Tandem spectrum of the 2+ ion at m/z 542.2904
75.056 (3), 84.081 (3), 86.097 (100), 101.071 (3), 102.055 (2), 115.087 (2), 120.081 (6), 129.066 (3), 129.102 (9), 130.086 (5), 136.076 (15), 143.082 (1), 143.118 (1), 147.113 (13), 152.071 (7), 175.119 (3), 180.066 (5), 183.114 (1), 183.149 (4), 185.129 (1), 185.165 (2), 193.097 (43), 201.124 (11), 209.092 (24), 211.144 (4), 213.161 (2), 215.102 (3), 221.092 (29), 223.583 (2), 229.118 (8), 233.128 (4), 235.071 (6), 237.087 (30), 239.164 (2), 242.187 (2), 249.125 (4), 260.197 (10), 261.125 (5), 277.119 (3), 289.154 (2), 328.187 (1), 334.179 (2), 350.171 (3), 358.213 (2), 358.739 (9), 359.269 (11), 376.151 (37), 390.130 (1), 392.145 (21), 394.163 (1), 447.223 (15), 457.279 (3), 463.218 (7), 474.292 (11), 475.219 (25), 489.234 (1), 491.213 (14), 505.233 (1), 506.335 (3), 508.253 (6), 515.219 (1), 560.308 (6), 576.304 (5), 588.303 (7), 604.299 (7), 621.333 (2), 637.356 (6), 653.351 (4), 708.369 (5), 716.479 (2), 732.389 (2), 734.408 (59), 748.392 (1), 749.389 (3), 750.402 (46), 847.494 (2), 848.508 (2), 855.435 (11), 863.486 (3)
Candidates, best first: {"GYIP(ox)YDVLK": 0.75, "none of these": 0.25}
Observed mass: 1082.566 Da
Identified fragments: y_1 = 147.113; y_2 = 260.197; y_3 = 359.269; y_4 = 474.292; y_5 = 637.356; y_6 = 750.402; y_7 = 863.486; b_2 = 221.092; b_3 = 334.179; b_4 = 447.223; y_1-H2O = 129.102; y_1-NH3 = 130.086; y_2-H2O = 242.187; y_6-H2O = 732.389; a_2 = 193.097; internal VL-CO = 185.165; internal VL = 213.161; internal DV = 215.102; internal P(ox)Y-CO = 249.125; internal P(ox)Y = 277.119; internal DVL = 328.187; internal P(ox)YD = 392.145; internal P(ox)YDV = 491.213; internal IP(ox)YD = 505.233; internal P(ox)YDVL = 604.299; imm(K-NH3) = 84.081; imm(L/I) = 86.097; imm(Y) = 136.076

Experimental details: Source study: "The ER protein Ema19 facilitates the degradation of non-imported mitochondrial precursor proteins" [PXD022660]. The study covers Chlamydomonas reinhardtii and Saccharomyces cerevisiae. The sample: material: cell lysate; medium: full medium with 2% glucose; extract: GFP-Trap co-immunoprecipitation, on-bead tryptic digest. Enzymatic digestion was performed using trypsin. Acquisition instrument: Q Exactive HF. Processing: isotope clusters collapsed and converted to charge 1; other peaks left as measured.